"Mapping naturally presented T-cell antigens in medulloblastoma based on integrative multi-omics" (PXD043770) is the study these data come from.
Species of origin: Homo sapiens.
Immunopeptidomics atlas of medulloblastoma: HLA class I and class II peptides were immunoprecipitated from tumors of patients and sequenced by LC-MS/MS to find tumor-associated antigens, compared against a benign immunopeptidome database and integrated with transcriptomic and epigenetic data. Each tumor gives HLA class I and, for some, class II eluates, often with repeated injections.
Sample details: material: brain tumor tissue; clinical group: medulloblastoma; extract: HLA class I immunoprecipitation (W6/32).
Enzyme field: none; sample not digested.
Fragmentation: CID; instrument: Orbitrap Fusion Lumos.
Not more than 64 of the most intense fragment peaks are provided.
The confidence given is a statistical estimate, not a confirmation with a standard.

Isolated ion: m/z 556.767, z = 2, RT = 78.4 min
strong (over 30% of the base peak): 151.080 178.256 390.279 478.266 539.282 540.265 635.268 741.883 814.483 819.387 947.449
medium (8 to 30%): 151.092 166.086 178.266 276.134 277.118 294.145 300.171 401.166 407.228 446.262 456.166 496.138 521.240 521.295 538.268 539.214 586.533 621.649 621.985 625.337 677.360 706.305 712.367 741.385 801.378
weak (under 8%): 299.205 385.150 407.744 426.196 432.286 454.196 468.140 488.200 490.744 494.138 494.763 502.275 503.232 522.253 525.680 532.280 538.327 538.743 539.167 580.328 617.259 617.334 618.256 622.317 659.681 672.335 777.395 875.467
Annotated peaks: 166.09 (y1), 294.15 (y2), 407.23 (y3), 478.27 (y4), 625.34 (y5), 712.37 (y6), 401.17 (b4), 488.20 (b5), 635.27 (b6), 706.31 (b7), 819.39 (b8), 947.45 (b9), 276.13 (y2-H2O), 277.12 (y2-NH3), 617.26 (b6-H2O), 801.38 (b8-H2O)
Call: AEAESFAIQF
Confidence: secure
Mods: none
Bonds covered: 6 of 9
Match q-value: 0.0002
Organism: Homo sapiens
Precursor neutral mass: 1111.519 Da
Residues the ladder does not order: A1-E4